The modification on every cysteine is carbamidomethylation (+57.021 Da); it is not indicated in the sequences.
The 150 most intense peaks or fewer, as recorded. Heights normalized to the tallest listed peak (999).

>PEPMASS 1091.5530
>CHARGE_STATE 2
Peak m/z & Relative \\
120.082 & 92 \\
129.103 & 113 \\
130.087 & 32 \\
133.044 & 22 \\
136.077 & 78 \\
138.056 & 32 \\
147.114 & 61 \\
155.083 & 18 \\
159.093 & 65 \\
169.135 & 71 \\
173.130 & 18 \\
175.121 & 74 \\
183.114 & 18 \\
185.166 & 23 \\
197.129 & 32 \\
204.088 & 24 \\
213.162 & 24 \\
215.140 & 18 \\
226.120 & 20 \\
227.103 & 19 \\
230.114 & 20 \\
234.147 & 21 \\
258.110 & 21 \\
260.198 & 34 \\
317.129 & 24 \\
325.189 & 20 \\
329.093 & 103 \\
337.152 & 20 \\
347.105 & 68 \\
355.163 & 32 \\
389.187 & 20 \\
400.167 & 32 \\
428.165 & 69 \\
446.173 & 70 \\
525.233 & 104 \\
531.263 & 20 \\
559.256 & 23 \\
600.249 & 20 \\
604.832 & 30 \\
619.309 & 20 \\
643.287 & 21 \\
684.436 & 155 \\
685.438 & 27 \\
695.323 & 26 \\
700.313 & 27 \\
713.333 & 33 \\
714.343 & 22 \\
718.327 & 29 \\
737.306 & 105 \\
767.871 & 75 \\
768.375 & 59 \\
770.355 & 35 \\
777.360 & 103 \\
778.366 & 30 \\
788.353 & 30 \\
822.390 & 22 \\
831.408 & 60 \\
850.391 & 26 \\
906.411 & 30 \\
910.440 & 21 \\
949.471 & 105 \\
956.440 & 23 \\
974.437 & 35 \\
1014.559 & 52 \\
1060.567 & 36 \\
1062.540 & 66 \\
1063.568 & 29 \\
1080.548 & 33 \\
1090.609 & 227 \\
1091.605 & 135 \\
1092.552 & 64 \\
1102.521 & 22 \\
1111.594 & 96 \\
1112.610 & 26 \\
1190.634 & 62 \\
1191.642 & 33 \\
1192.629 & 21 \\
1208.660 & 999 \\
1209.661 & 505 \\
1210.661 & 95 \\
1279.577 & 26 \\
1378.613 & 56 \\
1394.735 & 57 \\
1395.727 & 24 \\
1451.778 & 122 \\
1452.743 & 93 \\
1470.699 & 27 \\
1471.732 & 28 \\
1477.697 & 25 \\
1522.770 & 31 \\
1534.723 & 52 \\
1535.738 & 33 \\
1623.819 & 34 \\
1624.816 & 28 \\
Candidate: EGCVLTAGWPPSNEPDLVLK - 99%
Modifications: only the fixed ones
Chemical formula: C97H152N24O31S
Theoretical neutral mass: 2181.0776 Da
Mass error: +6.3 ppm
Cleavages seen: 12 of 19
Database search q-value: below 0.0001
Order not shown by the fragments: E1-C3, S12-E14, P15-V18
Explained peaks: 147.114 y1+ +K; 260.198 y2+ +L; 684.436 y6+; 1014.559 y9+ +SNE; 1111.594 y10+ +P; 1208.660 y11+ +P; 604.832 y11++; 1394.735 y12+ +W; 1451.778 y13+ +G; 1522.770 y14+ +A; 1623.819 y15+ +T; 347.105 b3+ +EGC; 446.173 b4+ +V; 559.256 b5+ +L; 788.353 b8+ +TAG; 974.437 b9+ +W; 129.103 y1-H2O+; 130.087 y1-NH3+; 1190.634 y11-H2O+; 329.093 b3-H2O+; 428.165 b4-H2O+; 713.333 b7-H2O+; 770.355 b8-H2O+; 956.440 b9-H2O+; 531.263 a5+; 185.166 int VL-CO; 197.129 int LT-H2O; 213.162 int VL; 215.140 int LT; 227.103 int EP; 230.114 int TAG; 317.129 int GCV; 525.233 int PPSNE; 133.044 imm. C(cam); 159.093 imm. W; 685.438 y6+ 13C; 714.343 b7-H2O+ 13C; 1191.642 y11-H2O+ 13C; 1209.661 y11+ 13C; 1210.661 y11+ 13C2; 1395.727 y12+ 13C; 1624.816 y15+ 13C

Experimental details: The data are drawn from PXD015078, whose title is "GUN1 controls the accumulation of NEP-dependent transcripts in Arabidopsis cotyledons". Sample from Arabidopsis thaliana. Recorded for this sample: strain: Col-0; genotype: wild type; material: seedlings (cotyledons); treatment: lincomycin; time: 6 days after sowing; extract: soluble protein fraction. The peptides result from digestion with trypsin. Data were collected on Q Exactive.